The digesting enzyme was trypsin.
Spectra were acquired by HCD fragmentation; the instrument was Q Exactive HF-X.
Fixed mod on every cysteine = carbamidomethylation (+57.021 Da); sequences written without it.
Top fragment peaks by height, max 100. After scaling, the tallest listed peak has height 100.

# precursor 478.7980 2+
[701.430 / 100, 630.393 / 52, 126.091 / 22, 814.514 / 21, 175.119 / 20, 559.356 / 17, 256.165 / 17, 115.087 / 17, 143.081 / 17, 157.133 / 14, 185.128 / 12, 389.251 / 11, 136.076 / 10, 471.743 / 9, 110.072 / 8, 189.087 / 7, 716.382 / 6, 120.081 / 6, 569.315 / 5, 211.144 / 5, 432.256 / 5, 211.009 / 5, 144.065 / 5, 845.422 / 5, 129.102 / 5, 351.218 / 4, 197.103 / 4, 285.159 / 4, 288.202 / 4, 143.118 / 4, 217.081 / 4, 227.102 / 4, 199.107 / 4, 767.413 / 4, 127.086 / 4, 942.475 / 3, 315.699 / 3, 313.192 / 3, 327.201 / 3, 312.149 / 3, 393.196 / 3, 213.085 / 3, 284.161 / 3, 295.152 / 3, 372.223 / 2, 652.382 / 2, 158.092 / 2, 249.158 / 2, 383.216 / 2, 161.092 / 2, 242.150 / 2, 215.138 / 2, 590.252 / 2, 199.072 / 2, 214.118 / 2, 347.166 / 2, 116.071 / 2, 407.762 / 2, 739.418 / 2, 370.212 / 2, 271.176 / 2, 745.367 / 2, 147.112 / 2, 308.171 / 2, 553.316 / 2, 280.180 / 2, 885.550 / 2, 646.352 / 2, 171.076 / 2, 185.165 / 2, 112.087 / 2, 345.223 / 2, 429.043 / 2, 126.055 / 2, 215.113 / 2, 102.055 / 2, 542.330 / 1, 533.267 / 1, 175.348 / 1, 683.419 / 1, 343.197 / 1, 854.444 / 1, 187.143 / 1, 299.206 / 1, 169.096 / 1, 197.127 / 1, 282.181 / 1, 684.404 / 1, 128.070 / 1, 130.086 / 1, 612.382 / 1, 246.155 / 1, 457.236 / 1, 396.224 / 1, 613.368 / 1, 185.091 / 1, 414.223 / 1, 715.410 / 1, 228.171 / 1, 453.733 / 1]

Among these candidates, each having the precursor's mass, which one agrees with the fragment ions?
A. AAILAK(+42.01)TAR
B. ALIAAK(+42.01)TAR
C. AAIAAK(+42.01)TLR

Choose C, AAIAAK(+42.01)TLR.

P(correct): 0.99
Peak identities:
112.087	imm(R-NH3)
115.087	a2
126.091	imm(K(ac)-NH3)
143.081	b2
143.118	imm(K(ac))
157.133	internal-AI-CO
158.092	y1-NH3
175.119	y1
185.128	internal-AI
187.143	internal-TL-CO
197.127	internal-TL-H2O
215.138	internal-TL
228.171	a3
242.150	internal-AK(+42.01)
256.165	b3
271.176	y2-NH3
280.180	y4 2+
288.202	y2
299.206	a4
315.699	y5 2+
327.201	b4
343.197	internal-AK(+42.01)T
351.218	y6 2+
372.223	y3-NH3
389.251	y3
407.762	y7 2+
542.330	y4-NH3
559.356	y4
612.382	y5-H2O
613.368	y5-NH3
630.393	y5
683.419	y6-H2O
684.404	y6-NH3
701.430	y6
814.514	y7
885.550	y8